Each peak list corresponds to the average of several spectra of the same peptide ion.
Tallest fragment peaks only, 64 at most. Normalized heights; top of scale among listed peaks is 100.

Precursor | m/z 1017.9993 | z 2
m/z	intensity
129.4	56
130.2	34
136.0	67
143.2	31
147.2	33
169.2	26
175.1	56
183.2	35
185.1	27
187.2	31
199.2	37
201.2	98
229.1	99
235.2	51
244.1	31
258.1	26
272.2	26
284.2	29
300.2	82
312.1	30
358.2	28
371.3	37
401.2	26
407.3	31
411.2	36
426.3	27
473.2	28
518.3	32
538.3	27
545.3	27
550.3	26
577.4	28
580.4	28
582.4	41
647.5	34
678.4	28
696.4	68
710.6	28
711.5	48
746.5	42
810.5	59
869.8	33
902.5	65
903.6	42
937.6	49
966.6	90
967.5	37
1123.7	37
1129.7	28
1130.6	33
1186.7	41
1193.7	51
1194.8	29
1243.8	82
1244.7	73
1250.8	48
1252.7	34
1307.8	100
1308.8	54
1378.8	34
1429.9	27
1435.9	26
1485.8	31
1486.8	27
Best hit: DLAADGGGAGGGGIGVVEM[+15.9949]LFR
Confidence: 99%
Also possible: none close
Molecular formula: C86H139N25O30S
Calculated mass: 2033.9840 Da
Residues the ladder does not order: D1-L2, D5-G7, G12-I14, G15-V16, M19-F21
Peak identities:
y1: 175.1
a2: 201.2
b2: 229.1
a3: 272.2
b3: 300.2
b4: 371.3
y4: 582.4
y5: 711.5
y6: 810.5
y8: 966.6
y8 iso1: 967.5
y11: 1193.7
y11 iso1: 1194.8
y12: 1250.8
y13: 1307.8
y13 iso1: 1308.8
y14: 1378.8
y15: 1435.9

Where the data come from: The biological material was derived from Zea mays. The technique used to fragment the peptides was HCD. Low-resolution MS/MS; allow 0.5 m/z on fragment masses.